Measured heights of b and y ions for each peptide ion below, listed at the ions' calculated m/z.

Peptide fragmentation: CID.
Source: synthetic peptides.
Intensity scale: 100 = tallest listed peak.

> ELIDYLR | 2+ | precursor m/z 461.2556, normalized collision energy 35
175.119 12 y1
243.134 12 b2
288.203 87 y2
340.192 59 y5²⁺
356.218 4 b3
396.734 2 y6²⁺
451.266 54 y3
566.293 100 y4
679.377 29 y5

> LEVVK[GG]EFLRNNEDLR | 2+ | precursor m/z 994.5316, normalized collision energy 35
288.203 30 y2
342.202 2 b3
403.230 5 y3
441.271 2 b4
515.275 1 y8²⁺
532.273 2 y4
588.810 3 y9²⁺
646.315 3 y5
653.331 1 y10²⁺
683.409 2 b5
760.358 8 y6
774.400 2 y11²⁺
793.420 1 b12²⁺
812.451 3 b6
823.934 3 y12²⁺
850.934 2 b13²⁺
873.468 30 y13²⁺
907.476 3 b14²⁺
916.460 5 y7
937.990 20 y14²⁺
959.520 6 b7
1072.604 2 b8
1176.612 3 y9
1228.705 6 b9
1342.748 3 b10
1456.791 2 b11
1585.833 8 b12
1700.860 100 b13
1813.944 6 b14

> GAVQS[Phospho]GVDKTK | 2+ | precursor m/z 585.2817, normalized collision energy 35
228.134 42 b3
248.160 24 y2
295.679 2 y5²⁺
356.193 18 b4
376.255 68 y3
407.689 5 y7²⁺
471.718 100 y8²⁺
491.282 42 y4
512.229 14 b10²⁺
521.252 85 y9²⁺
523.191 12 b5
556.771 37 y10²⁺
647.372 70 y6
679.281 10 b7
794.308 39 b8
814.371 26 y7
922.403 20 b9
942.429 8 y8
1023.451 16 b10
1041.498 15 y9

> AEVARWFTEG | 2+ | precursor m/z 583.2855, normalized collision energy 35
201.087 10 b2
205.082 7 y2
300.155 6 b3
306.130 24 y3
357.190 3 b6²⁺
371.193 5 b4
398.193 1 y6²⁺
430.724 3 b7²⁺
433.711 2 y7²⁺
453.198 13 y4
481.248 12 b8²⁺
483.246 31 y8²⁺
527.294 26 b5
545.769 100 b9²⁺
547.767 8 y9²⁺
639.277 14 y5
713.373 15 b6
795.378 11 y6
860.441 74 b7
866.416 21 y7
961.489 47 b8
965.484 25 y8

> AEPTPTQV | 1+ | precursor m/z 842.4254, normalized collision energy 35
444.245 38 y4
597.288 3 b6
642.346 100 y6
725.346 19 b7

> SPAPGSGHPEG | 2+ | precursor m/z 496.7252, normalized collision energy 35
185.092 15 b2
256.129 33 b3
302.135 19 y3
353.182 2 b4
369.164 22 y8²⁺
394.688 2 b9²⁺
404.683 52 y9²⁺
410.203 2 b5
439.194 2 y4
453.209 10 y10²⁺
459.209 12 b10²⁺
583.247 3 y6
640.269 10 y7
691.316 14 b8
737.321 100 y8
808.358 15 y9

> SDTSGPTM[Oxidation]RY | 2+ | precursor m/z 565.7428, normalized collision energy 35
203.066 6 b2
304.114 15 b3
338.182 17 y2
342.163 9 y5²⁺
370.673 6 y6²⁺
391.146 11 b4
414.189 11 y7²⁺
448.167 24 b5
464.713 88 y8²⁺
475.206 17 b9²⁺
485.218 9 y3
522.227 6 y9²⁺
545.220 5 b6
646.268 4 b7
683.318 71 y5
740.340 100 y6
793.303 6 b8
827.372 39 y7
928.419 6 y8
949.404 4 b9

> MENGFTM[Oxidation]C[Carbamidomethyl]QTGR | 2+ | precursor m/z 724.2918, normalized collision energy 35
232.140 10 y2
261.090 9 b2
333.188 23 y3
375.133 9 b3
384.660 6 y6²⁺
432.155 6 b4
435.184 2 y7²⁺
461.247 8 y4
508.718 6 y8²⁺
537.229 4 y9²⁺
579.223 14 b5
594.250 85 y10²⁺
621.277 41 y5
658.772 14 y11²⁺
680.271 12 b6
768.313 36 y6
827.306 9 b7
869.360 100 y7
987.337 2 b8
1016.429 25 y8
1073.450 39 y9
1115.396 10 b9
1187.493 21 y10
1216.443 8 b10
1273.465 5 b11
1316.536 2 y11

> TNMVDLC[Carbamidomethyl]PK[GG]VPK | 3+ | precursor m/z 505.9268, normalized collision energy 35
172.121 1 y3²⁺
216.098 24 b2
244.166 11 y2
341.716 61 y5²⁺
343.234 8 y3
347.138 10 b3
421.731 23 y6²⁺
446.207 10 b4
478.273 32 y7²⁺
535.787 48 y8²⁺
561.234 19 b5
585.372 44 y4
587.273 5 b9²⁺
636.807 4 b10²⁺
650.841 100 y10²⁺
674.318 21 b6
682.425 88 y5
685.334 1 b11²⁺
707.863 11 y11²⁺
834.348 5 b7
842.455 3 y6